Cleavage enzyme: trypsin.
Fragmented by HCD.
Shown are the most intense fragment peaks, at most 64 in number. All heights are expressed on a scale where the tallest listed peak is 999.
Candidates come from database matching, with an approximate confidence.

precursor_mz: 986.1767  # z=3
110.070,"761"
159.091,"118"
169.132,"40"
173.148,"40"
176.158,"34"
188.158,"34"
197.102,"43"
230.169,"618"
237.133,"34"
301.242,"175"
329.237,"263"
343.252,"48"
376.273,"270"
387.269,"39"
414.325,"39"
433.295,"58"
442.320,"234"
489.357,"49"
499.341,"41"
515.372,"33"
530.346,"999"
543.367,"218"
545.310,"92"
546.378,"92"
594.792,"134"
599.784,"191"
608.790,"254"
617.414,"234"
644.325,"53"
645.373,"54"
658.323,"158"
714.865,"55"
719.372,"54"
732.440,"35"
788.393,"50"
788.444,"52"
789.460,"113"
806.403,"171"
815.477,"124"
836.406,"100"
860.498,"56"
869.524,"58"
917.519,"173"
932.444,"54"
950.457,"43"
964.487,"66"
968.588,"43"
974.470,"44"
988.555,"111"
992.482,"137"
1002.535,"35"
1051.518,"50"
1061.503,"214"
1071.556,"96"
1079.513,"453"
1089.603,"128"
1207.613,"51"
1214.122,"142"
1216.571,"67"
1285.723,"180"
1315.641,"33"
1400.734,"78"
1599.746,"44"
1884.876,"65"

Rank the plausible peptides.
{"(tmt)-LSDSSSWSHVLQDPVTAGAGDAGLK(tmt)": 0.99}

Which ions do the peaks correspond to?
imm H	110.070
imm W	159.091
intact tag	230.169
int(HV)	237.133
b1	343.252
y1	376.273
y2	489.357
b3	545.310
y3	546.378
b9-H2O²⁺	599.784
b9²⁺	608.790
y4	617.414
b10²⁺	658.323
b11²⁺	714.865
b5	719.372
y5	732.440
b6-H2O	788.393
y6	789.460
b6	806.403
b13²⁺	836.406
y7	860.498
y8	917.519
a7	964.487
b7-H2O	974.470
y9	988.555
b7	992.482
a8	1051.518
b8-H2O	1061.503
b8	1079.513
y10	1089.603
b9	1216.571
y12	1285.723
b10	1315.641
Probable co-eluting peptide: (tmt)-VLTPTQVMNRPSSISWDGLDPGK(tmt)/3 at m/z 986.20, with y2 433.295, b2 442.320, y3 530.346, b3 543.367, y4 645.373, y6 815.477, b6 869.524, b7 968.588